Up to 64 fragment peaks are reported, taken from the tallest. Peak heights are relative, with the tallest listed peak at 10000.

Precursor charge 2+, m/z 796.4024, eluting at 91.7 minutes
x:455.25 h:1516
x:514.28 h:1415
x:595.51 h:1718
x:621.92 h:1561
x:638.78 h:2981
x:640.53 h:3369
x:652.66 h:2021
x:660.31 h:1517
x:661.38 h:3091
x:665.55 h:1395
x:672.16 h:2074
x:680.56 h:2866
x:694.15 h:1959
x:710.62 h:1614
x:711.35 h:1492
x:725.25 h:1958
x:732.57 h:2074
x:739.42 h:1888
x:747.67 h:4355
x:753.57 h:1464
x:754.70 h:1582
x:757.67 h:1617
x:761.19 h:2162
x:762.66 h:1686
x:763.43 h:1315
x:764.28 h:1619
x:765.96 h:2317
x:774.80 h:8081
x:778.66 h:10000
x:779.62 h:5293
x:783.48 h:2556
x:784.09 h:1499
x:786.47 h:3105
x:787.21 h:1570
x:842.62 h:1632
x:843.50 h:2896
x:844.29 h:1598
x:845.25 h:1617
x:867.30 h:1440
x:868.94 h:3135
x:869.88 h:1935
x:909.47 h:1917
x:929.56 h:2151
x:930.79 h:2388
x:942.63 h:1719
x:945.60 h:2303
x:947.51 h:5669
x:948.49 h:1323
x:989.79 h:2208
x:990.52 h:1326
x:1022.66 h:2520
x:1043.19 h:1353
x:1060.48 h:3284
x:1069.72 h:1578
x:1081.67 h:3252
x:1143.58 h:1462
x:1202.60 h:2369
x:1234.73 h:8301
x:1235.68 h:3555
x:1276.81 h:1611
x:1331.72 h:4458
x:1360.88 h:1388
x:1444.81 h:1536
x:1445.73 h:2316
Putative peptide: TLTSELSQARDENK (high, 99%)
Elemental formula: C64H110N20O27
Calculated mass: 1590.7849 Da
Matched intensity: 19%
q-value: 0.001
From protein: Ezrin (EZR, A0A8C0NG72)
Precursor neutral mass: 1590.790 Da
Order not shown by the fragments: T1-S4, S7-A9, R10-D11
Fragment assignments:
514.28,b5-H2O
595.51,y10^2
661.38,y5
732.57,b7 or y6
843.50,b8-NH3
947.51,y8
948.49,y8+i
1060.48,y9
1202.60,b11
1331.72,b12
1445.73,b13

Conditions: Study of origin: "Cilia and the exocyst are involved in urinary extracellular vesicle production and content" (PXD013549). The sample was sourced from Canis lupus familiaris. The sample: strain: MDCK; material: extracellular vesicles from conditioned medium; medium: MEM with 5% exosome-depleted FBS; extract: ultracentrifugation pellet, tryptic digest. The digestion used trypsin. The instrument in this experiment was LTQ Orbitrap Elite. MS2 resolution: low (0.5 m/z tolerance).